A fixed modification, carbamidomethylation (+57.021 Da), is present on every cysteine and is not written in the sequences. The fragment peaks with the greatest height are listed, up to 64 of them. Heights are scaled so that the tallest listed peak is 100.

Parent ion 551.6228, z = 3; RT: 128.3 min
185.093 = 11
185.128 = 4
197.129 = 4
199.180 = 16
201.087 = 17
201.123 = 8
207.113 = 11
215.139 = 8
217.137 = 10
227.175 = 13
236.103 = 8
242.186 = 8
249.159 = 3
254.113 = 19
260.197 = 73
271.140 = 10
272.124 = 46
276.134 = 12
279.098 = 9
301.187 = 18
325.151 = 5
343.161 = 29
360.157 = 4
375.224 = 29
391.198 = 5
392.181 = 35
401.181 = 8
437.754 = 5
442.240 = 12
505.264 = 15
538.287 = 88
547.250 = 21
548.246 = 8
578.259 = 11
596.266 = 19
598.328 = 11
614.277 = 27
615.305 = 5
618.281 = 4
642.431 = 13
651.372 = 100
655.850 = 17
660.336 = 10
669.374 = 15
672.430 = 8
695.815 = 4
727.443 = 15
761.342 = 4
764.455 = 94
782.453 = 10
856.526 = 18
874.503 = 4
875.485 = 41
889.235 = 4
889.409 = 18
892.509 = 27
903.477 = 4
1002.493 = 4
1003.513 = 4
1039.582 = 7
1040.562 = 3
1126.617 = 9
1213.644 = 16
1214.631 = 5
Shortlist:
#1 AAQ[Deamidated]APSSFQLLYDLK, 99%
Calculated mass: 1651.8457 Da
Mass error: +0.5 ppm
Share of listed intensity explained: 77%
Precursor neutral mass: 1651.847 Da
Stretches of unproven order: A1-Q3, L14-K15
Explained peaks: y(5) 651.37; y(6) 764.46; y(4) 538.29; y(2) 260.20; b(3) 272.12; y(7)-17 875.49; int. LYD 392.18; b(4) 343.16; y(3) 375.22; b(7) 614.28; y(7) 892.51; int. PSSFQ 547.25; b(3)-18 254.11; b(7)-18 596.27; b(9) 889.41; int. AQ[Deamidated] 201.09; y(11)(2+) 655.85; y(10) 1213.64; int. LL-28 199.18; int. LLYD 505.26; int. LL 227.18; int. FQ 276.13; int. PS 185.09; int. PSSFQL 660.34; int. YD 279.10; y(9) 1126.62; y(2)-18 242.19; y(8) 1039.58; y(7)-18(2+) 437.75; b(4)-18 325.15; b(8) 761.34; y(7)-18 874.50; b(10) 1002.49

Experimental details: The sample was prepared from Homo sapiens. Experimental condition: run type: fraction series; material: cell lysate tryptic digest; method: 2D SCX-RP UHPLC-MS/MS, long gradients; fraction: SCX 20 mM salt step. Protease used: trypsin. For these spectra the fragmentation method was HCD.